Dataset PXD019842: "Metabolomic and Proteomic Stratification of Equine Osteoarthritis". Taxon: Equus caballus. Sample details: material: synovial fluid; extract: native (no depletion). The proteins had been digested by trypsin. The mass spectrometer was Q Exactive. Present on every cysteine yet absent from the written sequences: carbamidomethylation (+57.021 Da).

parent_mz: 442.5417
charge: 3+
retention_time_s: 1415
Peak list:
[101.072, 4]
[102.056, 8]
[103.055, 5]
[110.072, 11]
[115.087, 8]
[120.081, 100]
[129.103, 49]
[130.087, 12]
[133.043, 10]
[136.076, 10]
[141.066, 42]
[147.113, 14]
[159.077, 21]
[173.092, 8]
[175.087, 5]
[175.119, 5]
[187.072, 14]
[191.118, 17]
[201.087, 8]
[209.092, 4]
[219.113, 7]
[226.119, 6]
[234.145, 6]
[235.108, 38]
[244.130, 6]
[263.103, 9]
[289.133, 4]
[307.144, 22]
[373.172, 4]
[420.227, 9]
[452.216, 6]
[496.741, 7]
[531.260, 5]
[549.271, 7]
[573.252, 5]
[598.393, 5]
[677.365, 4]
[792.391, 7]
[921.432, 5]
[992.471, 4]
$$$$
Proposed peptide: ADFAEDKEICK
ID confidence: 99%
Not ruled out: none
Modified residues: only the fixed ones; Chemical formula: C56H88N14O21S; Calculated mass: 1324.5969 Da; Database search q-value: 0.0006; From protein: Albumin (ALB, P35747); Protein's organism: Equus caballus; Specificity: one end was not made by the enzyme; Order not shown by the fragments: A1-D2
Fragment annotation: {"102.056": "imm E", "120.081": "imm F", "129.103": "y1-18", "130.087": "y1-17", "133.043": "imm C(cam)", "147.113": "y1", "159.077": "a2", "173.092": "int(AE-28)", "187.072": "b2", "191.118": "int(FA-28)", "201.087": "int(AE)", "219.113": "int(FA)", "235.108": "int(DF-28)", "244.130": "int(DK)", "263.103": "int(DF)", "289.133": "y2-18", "307.144": "y2", "373.172": "int(EDK)", "420.227": "y3", "452.216": "y7-18^2+", "496.741": "y8^2+", "531.260": "y4-18", "549.271": "y4", "677.365": "y5", "792.391": "y6", "921.432": "y7", "992.471": "y8"}